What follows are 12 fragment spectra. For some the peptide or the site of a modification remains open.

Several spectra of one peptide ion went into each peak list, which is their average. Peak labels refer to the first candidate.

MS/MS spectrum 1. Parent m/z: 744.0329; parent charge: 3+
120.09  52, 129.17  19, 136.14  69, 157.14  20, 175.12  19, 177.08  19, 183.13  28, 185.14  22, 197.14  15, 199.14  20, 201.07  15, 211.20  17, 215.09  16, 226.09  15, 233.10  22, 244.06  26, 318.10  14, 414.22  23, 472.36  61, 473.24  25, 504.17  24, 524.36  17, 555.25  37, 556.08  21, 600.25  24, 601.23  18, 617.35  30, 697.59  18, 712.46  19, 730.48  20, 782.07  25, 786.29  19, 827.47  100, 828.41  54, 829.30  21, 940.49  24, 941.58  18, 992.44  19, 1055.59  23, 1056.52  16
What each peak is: y1 at 175.12, y5 at 617.35, y6 at 730.48, y7 at 827.47, y7++ at 414.22, y8 at 940.49, y9 at 1055.59, b3 at 318.10, b5 at 504.17, b8 at 786.29, y1-H2O at 157.14, y5-NH3 at 600.25, y7 isotope at 828.41, y8 isotope at 941.58, y9 isotope at 1056.52
Best match: GLM(+15.99)ADPQGQ(+0.98)M(+15.99)IDLPIQSNLR
Confidence in the match: fair
Runners-up: GLM(+15.99)ADPQ(+0.98)GQM(+15.99)IDLPIQSNLR [speculative]
The fragments leave the site open.

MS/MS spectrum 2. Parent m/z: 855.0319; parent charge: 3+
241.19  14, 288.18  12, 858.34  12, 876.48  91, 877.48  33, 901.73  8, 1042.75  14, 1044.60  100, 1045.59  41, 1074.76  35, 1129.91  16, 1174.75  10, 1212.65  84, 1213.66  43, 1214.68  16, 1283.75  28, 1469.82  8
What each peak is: y7 at 876.48, y9 at 1044.60, y11 at 1212.65, y12 at 1283.75, y14 at 1469.82, y17++ at 901.73, y20++ at 1074.76, y22++ at 1174.75, y21-H2O++ at 1129.91, y7-H2O or y16-NH3++ at 858.34, y7 isotope at 877.48, y9 isotope at 1045.59, y11 isotope at 1213.66
Best match: GASAETEDADM(+15.99)ADAPAPAPMEEDKK
Confidence in the match: good
Modifications: oxidation on M11
Theoretical neutral mass: 2562.0738 Da
Residues whose order the peaks leave open: G1-S3, A4-E5, T6-D8, A9-M11, A12-D13, P15-A16, P17-A18, P19-K25

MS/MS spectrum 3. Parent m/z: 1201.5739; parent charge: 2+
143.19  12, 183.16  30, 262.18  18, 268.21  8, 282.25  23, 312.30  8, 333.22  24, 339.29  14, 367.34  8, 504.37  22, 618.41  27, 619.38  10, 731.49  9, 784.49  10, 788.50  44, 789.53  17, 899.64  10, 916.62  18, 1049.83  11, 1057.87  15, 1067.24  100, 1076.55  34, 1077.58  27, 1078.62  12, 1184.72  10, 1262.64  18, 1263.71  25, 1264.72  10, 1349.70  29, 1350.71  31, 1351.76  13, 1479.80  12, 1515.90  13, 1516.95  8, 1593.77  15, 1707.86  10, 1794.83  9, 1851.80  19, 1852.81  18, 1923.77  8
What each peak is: y2 at 262.18, y3 at 333.22, y6 at 618.41, y7 at 731.49, y8 at 788.50, y9 at 916.62, y10 at 1076.55, y11 at 1262.64, y12 at 1349.70, y14 at 1593.77, y15 at 1707.86, y16 at 1794.83, y17 at 1851.80, y20++ at 1067.24, b4 at 367.34, a2 at 143.19, a4 at 339.29, y6 isotope at 619.38, y8 isotope at 789.53, y10 isotope at 1077.58, y17 isotope at 1852.81
Best match: GLVPLAGSNN(+0.98)ESWC(+57.02)QGLDGLASR
Confidence in the match: fair
Runners-up: GLVPLAGSN(+0.98)NESWC(+57.02)QGLDGLASR [speculative]; GLVPLAGSNNESWC(+57.02)Q(+0.98)GLDGLASR [speculative]
The fragments leave the site open.

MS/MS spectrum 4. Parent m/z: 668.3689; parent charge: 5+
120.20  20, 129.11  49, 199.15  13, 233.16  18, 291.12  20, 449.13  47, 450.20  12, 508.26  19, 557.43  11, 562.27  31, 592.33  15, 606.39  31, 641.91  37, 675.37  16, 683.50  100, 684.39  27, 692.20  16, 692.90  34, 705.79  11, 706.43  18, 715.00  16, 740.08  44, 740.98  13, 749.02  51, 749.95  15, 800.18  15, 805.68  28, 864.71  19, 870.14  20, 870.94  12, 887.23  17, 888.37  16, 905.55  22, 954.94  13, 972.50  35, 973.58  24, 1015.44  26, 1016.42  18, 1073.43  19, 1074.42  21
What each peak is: y3 at 291.12, y5 at 449.13, y6 at 562.27, y7 at 675.37, y10 at 972.50, b8 at 1015.44, b8++ at 508.26, b10++ at 606.39, b11++ at 641.91, b12++ at 692.20, b13++ at 749.02, b14++ at 805.68, b15++ at 870.14, b16++ at 905.55, b17++ at 954.94, y1-H2O at 129.11, a5 at 592.33, y5 isotope at 450.20, y10 isotope at 973.58, b8 isotope at 1016.42
Best match: KPWAHEHEPVATLLEAVQ(+0.98)SLKPTVLIGTSGK
Confidence in the match: good
Modifications: deamidation on Q18
Theoretical neutral mass: 3336.8082 Da
Residues whose order the peaks leave open: K1-E8, P9-V10, Q18-K21, P22-V24, G27-T28, S29-K31

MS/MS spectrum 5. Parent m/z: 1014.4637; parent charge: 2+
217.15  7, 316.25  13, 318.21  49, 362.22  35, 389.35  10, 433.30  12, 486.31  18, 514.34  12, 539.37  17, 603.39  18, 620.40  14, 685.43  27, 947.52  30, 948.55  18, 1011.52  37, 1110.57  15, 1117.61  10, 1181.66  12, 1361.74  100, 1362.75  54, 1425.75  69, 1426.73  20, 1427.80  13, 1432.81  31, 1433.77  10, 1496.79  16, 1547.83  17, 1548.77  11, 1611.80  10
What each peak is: y5 at 620.40, y8 at 1011.52, y9 at 1110.57, y10 at 1181.66, y12 at 1425.75, y13 at 1496.79, y14 at 1611.80, b3 at 318.21, b6 at 603.39, b5-H2O at 514.34, a4 at 389.35, y12 isotope at 1426.73
Best match: GIM(+15.99)VDAPFAVFDENPSM(+15.99)R
Confidence in the match: good
Modifications: oxidation on M3 and oxidation on M17
Theoretical neutral mass: 2026.9128 Da
Residues whose order the peaks leave open: G1-M3, P7-F8, F11-E13, N14-R18

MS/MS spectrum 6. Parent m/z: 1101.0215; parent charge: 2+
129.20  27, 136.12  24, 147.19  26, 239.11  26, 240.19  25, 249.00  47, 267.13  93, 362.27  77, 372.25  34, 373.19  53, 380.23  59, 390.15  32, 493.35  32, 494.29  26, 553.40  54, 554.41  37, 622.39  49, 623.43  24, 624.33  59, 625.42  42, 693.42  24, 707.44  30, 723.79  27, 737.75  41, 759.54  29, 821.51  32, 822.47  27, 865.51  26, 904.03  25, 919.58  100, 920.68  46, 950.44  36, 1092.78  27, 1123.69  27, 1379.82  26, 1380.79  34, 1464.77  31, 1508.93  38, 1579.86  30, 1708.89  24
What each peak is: y1 at 147.19, y3 at 390.15, y4 at 553.40, y5 at 624.33, y6 at 737.75, y7 at 865.51, y9 at 1123.69, y11 at 1380.79, y12 at 1508.93, y13 at 1579.86, y14 at 1708.89, b2 at 267.13, b3 at 380.23, b4 at 493.35, b5 at 622.39, b6 at 693.42, b7 at 821.51, b8 at 950.44, b12 at 1464.77, y1-H2O at 129.20, b3-H2O at 362.27, a2 at 239.11, Y immonium at 136.12, b5 isotope at 623.43
Best match: HELLEAQEQEQ(+0.98)QLAYQDK
Confidence in the match: fair
Runners-up: HELLEAQEQEQQ(+0.98)LAYQDK [speculative]; HELLEAQEQ(+0.98)EQQLAYQDK [speculative]
The fragments leave the site open.

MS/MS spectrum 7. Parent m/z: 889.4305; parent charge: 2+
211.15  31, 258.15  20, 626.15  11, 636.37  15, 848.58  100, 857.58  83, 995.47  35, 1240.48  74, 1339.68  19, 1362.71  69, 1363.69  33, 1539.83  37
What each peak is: y11 at 1240.48, y12 at 1339.68, y14 at 1539.83, a2 at 211.15
Best match: HTLSVFVGDESGM(+15.99)INR
Confidence in the match: tentative

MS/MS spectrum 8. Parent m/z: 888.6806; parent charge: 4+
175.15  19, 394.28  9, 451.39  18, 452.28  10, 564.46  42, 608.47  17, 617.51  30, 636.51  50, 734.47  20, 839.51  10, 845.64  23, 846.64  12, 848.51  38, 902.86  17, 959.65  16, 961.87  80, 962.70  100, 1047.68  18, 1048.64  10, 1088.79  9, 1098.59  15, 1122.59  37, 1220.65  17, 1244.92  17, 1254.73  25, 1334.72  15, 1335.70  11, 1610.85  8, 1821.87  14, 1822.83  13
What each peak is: y1 at 175.15, y5 at 734.47, y6 at 848.51, y9 at 1220.65, y10 at 1334.72, y15 at 1821.87, y16++ at 961.87, b4 at 451.39, b5 at 564.46, b8 at 845.64, b9 at 959.65, y19-H2O++ at 1088.79, y22-H2O++ at 1244.92, b6-H2O at 617.51, b8 isotope at 846.64, y10 isotope at 1335.70, y15 isotope at 1822.83
Best match: HVTILAPLNSPNTDGVTPDSSTNVC(+57.02)INHC(+57.02)YVR
Confidence in the match: good
Modifications: carbamidomethylation on C25 and carbamidomethylation on C29
Theoretical neutral mass: 3550.6933 Da
Residues whose order the peaks leave open: H1-I4, A6-L8, S10-V16, P18-T22, V24-I26, H28-V31

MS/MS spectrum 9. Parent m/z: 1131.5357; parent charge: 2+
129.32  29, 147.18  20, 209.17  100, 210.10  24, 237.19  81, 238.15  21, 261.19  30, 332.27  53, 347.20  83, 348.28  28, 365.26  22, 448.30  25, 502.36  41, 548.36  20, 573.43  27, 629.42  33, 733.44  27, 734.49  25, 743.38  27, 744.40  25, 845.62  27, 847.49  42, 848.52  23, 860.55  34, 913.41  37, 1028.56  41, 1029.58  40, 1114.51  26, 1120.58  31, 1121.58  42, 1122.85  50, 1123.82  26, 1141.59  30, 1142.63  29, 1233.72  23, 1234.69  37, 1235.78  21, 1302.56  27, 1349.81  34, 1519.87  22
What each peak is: y1 at 147.18, y2 at 261.19, y3 at 332.27, y5 at 502.36, y6 at 573.43, y7 at 733.44, y10 at 1121.58, y11 at 1234.69, y12 at 1349.81, y14 at 1519.87, b2 at 237.19, b3 at 365.26, b5 at 629.42, b6 at 743.38, b8 at 913.41, b9 at 1028.56, b10 at 1141.59, b14++ at 845.62, b3-H2O at 347.20, b4-H2O at 448.30, a2 at 209.17, precursor-H2O++ at 1122.85, y11 isotope at 1235.78
Best match: HVQTYNGLDIC(+57.02)IN(+0.98)C(+57.02)AGIANK
Confidence in the match: tentative
Runners-up: HVQTYN(+0.98)GLDIC(+57.02)INC(+57.02)AGIANK [speculative]
The fragments leave the site open.

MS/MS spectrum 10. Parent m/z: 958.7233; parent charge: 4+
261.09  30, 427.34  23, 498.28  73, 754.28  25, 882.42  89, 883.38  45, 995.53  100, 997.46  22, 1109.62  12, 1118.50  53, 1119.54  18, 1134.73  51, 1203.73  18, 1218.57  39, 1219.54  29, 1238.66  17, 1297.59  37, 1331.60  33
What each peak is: y2 at 261.09, y11 at 1218.57, y12 at 1331.60, y18++ at 995.53, y20++ at 1134.73, y24++ at 1297.59, b7 at 754.28, b10 at 1109.62, b11 at 1238.66, y22-H2O++ at 1203.73, y11 isotope at 1219.54
Best match: IGHFVEAQ(+0.98)ILEAVGVDYVDESEVLTPADDAHHINK
Confidence in the match: fair
Runners-up: IGHFVEAQILEAVGVDYVDESEVLTPADDAHHIN(+0.98)K [speculative]
The fragments leave the site open.

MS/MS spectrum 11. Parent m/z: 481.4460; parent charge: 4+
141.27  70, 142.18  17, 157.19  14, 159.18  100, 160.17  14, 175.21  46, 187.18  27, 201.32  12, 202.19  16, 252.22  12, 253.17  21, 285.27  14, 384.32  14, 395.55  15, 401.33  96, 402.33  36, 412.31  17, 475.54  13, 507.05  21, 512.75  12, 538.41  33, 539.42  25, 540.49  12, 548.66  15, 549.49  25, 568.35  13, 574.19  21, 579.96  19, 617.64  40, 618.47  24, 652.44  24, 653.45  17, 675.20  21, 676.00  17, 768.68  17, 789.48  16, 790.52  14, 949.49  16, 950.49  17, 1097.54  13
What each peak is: y1 at 175.21, y3 at 401.33, y3++ at 201.32, y4 at 538.41, y7 at 950.49, y8 at 1097.54, y8++ at 549.49, y9++ at 617.64, y9+++ at 412.31, y10++ at 675.20, y11++ at 768.68, y11+++ at 512.75, y13+++ at 579.96, b2 at 187.18, y1-H2O at 157.19, y3-NH3 at 384.32, W immonium at 159.18, y3 isotope at 402.33
Best match: GESNWDHFC(+57.02)HN(+0.98)HPER
Confidence in the match: firm
Modifications: carbamidomethylation on C9 and deamidation on N11
Theoretical neutral mass: 1921.7550 Da
Residues whose order the peaks leave open: G1-E2, S3-N4, C9-N11, P13-E14

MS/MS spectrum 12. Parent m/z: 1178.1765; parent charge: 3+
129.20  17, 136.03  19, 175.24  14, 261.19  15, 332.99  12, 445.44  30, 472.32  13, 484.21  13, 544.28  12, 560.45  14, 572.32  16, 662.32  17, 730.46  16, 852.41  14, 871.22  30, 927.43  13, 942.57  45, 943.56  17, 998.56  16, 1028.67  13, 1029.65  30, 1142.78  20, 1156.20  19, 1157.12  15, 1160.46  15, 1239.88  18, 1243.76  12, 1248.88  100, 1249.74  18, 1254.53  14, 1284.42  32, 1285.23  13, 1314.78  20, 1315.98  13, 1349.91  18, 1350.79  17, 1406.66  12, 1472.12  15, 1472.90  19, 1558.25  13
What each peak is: y2 at 261.19, y4 at 445.44, y5 at 560.45, y7 at 730.46, y9 at 942.57, y10 at 1029.65, y11 at 1142.78, y12 at 1243.76, y13 at 1314.78, y26++ at 1284.42, y28++ at 1406.66, y29++ at 1472.12, b3 at 332.99, y1-H2O at 129.20, y25++ or b12 at 1248.88, y9 isotope at 943.56, y13 isotope at 1315.98
Best match: GC(+57.02)DASVMLMAPN(+0.98)GDDESHSGADATLSPDAVDAINK
Confidence in the match: good
Modifications: carbamidomethylation on C2 and deamidation on N12
Theoretical neutral mass: 3531.5076 Da
Residues whose order the peaks leave open: G1-D3, A4-V6, L8-M9, A10-D22, P27-D28, A29-V30, A32-I33, N34-K35

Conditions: Organism of origin: Zea mays. Precursors were fragmented using HCD. Fragment masses are of low resolution, good to about 0.5 m/z.